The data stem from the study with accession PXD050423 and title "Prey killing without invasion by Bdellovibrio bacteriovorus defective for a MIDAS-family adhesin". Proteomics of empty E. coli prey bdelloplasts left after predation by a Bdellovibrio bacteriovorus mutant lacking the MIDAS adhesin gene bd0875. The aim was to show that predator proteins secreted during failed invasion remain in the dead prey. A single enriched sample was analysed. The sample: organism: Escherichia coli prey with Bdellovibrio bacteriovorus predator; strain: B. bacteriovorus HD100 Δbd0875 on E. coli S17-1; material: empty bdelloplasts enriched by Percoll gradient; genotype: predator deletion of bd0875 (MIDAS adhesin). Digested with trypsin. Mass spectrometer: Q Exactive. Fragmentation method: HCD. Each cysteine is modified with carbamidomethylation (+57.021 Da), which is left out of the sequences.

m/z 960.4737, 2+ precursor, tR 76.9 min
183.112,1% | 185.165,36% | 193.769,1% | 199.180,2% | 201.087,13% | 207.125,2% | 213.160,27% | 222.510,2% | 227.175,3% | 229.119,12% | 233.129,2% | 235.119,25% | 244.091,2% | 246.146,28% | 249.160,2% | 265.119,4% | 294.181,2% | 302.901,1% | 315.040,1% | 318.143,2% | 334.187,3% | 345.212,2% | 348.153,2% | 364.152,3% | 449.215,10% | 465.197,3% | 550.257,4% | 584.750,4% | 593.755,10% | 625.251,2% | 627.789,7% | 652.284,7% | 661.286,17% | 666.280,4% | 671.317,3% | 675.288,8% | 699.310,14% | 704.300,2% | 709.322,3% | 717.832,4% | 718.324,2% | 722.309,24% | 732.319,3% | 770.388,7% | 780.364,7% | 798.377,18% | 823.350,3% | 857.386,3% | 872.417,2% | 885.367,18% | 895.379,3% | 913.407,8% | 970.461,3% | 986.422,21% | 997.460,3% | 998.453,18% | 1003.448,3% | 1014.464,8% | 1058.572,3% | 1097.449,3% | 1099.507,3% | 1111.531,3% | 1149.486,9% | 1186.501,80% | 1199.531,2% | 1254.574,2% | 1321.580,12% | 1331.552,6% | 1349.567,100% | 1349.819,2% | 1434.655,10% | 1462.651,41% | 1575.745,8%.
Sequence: AEYTPHVDTGDYIIVLN
Conf.: 99%
Chemical formula: C87H130N20O29
Calculated mass: 1918.9313 Da
Mass error: +0.8 ppm
Bonds covered: 11 of 16
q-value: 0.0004
Peptide ends: one end was not made by the enzyme
Annotation: 246.146 y2, 345.212 y3, 201.087 b2, 364.152 b3, 465.197 b4, 699.310 b6, 798.377 b7, 913.407 b8, 1186.501 b11, 593.755 b11^2+, 1349.567 b12, 675.288 b12^2+, 1462.651 b13, 1575.745 b14, 229.119 y2-NH3, 770.388 y14-NH3^2+, 780.364 b7-H2O, 584.750 b11-H2O^2+, 1331.552 b12-H2O, 666.280 b12-H2O^2+, 671.317 a6, 1321.580 a12, 1434.655 a13, 185.165 IV-CO internal, 199.180 II-CO internal, 207.125 PH-CO internal, 213.160 IV internal, 227.175 II internal, 235.119 PH internal, 265.119 YT internal, 334.187 PHV internal, 449.215 PHVD internal